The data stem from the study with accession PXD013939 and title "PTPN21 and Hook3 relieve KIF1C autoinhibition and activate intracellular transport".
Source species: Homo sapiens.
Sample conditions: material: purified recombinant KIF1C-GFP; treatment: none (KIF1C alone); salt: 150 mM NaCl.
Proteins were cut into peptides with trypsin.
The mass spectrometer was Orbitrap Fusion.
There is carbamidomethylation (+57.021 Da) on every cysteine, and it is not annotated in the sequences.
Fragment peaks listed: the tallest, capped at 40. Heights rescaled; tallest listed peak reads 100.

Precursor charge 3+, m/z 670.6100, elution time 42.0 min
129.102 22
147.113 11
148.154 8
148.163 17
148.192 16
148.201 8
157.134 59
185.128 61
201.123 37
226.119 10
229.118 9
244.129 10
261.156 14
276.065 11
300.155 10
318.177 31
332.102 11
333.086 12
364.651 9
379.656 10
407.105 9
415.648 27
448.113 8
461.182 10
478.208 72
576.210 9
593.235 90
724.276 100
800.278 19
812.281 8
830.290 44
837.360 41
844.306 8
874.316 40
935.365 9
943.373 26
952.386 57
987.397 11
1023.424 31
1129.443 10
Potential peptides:
1. LAVTSYADIADLMDCGNK plus an iron(III) ion in place of three protons (+52.911 Da), site not determined, 0.90
From protein: Kinesin-like protein KIF1C (KIF1C, O43896); Position in protein: 184-201
Fragment assignments: y6 = 724.276, y5 = 593.235, y4 = 478.208, b2 = 185.128, a2 = 157.134, y8 = 952.386, y7 = 837.360, b8 = 874.316, internal VT = 201.123, y9 = 1023.424, y3 = 318.177, y1-H2O = 129.102, y2 = 261.156, internal DCG = 333.086, y1 = 147.113, internal CGN = 332.102, internal DC = 276.065, b9 = 987.397, internal IAD = 300.155, y2-NH3 = 244.129, y4-NH3 = 461.182, internal DL = 229.118, internal MDC = 407.105, y5-NH3 = 576.210, y8-NH3 = 935.365